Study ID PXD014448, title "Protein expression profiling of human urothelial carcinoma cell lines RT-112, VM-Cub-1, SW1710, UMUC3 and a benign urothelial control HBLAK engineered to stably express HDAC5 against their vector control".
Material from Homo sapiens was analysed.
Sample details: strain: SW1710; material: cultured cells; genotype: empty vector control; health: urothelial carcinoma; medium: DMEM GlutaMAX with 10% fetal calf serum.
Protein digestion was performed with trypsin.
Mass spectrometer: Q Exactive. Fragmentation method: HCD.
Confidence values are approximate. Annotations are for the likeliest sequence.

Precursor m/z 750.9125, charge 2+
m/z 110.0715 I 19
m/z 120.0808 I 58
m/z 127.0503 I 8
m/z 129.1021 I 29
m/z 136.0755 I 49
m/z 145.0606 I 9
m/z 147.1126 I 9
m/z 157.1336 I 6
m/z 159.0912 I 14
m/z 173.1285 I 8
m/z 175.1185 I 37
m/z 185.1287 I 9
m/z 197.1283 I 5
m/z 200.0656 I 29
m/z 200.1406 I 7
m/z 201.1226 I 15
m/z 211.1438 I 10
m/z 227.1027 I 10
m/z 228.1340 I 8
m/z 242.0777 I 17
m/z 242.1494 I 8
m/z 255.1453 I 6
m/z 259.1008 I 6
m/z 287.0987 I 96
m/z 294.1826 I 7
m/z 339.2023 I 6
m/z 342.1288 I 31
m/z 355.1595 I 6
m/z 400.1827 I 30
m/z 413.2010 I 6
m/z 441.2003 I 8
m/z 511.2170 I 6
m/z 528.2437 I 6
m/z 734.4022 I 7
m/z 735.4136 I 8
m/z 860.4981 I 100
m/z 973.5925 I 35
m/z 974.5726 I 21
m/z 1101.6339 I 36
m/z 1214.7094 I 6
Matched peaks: Imm-F 120.0808 | a1 145.0606 | int(LS-CO) 173.1285 | y1 175.1185 | int(NL-CO) 200.1406 | int(LS) 201.1226 | int(LP) 211.1438 | int(NL) 228.1340 | int(LQ) 242.1494 | a2 259.1008 | b2 287.0987 | int(QLP) 339.2023 | b3 400.1827 | b4-NH3 511.2170 | b4 528.2437 | y7 860.4981 | y8 973.5925 | y9 1101.6339 | y10 1214.7094
Peptide candidates:
* [+57.0215]-DNLQLPLQFLSR, probability 30%
* something else, probability 70%